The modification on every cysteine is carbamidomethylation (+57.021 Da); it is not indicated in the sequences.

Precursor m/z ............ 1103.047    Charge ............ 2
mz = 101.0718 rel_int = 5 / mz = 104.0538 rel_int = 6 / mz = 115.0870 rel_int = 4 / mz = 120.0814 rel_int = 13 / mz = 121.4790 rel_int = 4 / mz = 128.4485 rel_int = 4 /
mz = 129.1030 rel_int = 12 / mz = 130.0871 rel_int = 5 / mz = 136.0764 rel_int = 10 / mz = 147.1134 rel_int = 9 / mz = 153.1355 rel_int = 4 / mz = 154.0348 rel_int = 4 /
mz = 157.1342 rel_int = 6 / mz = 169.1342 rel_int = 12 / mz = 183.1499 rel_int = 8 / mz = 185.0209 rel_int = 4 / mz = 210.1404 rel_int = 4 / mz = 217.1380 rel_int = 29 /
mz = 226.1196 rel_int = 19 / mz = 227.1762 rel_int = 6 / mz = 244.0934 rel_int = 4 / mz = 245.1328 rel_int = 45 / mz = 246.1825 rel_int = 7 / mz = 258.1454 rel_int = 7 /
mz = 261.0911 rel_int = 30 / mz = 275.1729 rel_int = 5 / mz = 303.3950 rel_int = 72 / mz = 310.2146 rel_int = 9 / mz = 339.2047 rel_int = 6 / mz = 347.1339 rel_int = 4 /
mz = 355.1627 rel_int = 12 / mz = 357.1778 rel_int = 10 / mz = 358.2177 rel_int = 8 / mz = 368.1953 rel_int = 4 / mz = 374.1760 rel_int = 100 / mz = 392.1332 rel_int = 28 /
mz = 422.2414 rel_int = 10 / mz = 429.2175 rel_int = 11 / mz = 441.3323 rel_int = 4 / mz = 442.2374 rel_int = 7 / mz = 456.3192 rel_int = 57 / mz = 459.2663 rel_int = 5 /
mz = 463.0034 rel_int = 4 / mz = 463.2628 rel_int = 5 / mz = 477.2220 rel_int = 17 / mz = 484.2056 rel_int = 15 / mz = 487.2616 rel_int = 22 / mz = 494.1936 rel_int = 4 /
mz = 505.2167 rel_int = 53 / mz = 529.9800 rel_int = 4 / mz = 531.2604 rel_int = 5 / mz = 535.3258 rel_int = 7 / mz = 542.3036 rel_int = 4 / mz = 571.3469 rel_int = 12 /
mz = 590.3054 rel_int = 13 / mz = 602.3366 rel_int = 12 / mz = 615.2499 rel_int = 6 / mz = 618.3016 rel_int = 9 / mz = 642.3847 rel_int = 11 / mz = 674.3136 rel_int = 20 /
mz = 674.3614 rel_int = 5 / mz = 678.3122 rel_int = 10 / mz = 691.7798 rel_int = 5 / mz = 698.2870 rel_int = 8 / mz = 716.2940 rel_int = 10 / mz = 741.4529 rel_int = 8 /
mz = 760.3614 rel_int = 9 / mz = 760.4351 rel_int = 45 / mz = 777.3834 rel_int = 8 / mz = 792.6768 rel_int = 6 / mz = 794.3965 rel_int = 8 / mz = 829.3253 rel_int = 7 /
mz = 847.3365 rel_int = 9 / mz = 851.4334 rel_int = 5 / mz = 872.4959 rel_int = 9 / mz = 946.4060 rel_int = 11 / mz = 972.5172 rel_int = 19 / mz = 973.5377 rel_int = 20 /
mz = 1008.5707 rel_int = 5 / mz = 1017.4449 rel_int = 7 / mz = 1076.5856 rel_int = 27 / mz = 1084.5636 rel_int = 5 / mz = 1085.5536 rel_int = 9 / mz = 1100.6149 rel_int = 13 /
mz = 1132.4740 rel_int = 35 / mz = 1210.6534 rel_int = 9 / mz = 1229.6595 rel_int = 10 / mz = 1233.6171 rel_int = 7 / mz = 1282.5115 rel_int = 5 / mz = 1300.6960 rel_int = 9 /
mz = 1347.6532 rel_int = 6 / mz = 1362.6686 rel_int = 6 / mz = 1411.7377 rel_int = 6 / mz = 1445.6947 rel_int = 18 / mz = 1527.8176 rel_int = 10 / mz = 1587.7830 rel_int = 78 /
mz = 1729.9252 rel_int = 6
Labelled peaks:
101.07	imm. Q
104.05	imm. M
129.10	y1-H2O
130.09	y1-NH3
147.11	y1
217.14	a2
245.13	b2
246.18	y2
310.21	int PIV
339.20	int IPQ
355.16	int PQE
374.18	b3
392.13	int MEM
456.32	y4
477.22	a4
484.21	int PQEE
505.22	b4
571.35	y5
590.31	a5
615.25	int PQEEM
618.30	b5
642.38	y6
716.29	int PQEEMT
741.45	y7
794.40	y14^2
872.50	y8
973.54	y9
1233.62	y11
1362.67	y12
1587.78	y14
ID: LMEMIPQEEMTMVADPIVK
P(correct): 99%
Close rivals: none found
Modifications: none | Calculated mass: 2204.0601 Da | Explained intensity: 47% | Backbone bonds with an ion: 14 of 18 | Source protein: AT21416p (Past1, Q8T8W3) | Taxon: Drosophila melanogaster

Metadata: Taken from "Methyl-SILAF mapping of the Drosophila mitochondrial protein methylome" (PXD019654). Species sampled: Drosophila melanogaster. Protease: trypsin. Fragment ions were generated by HCD.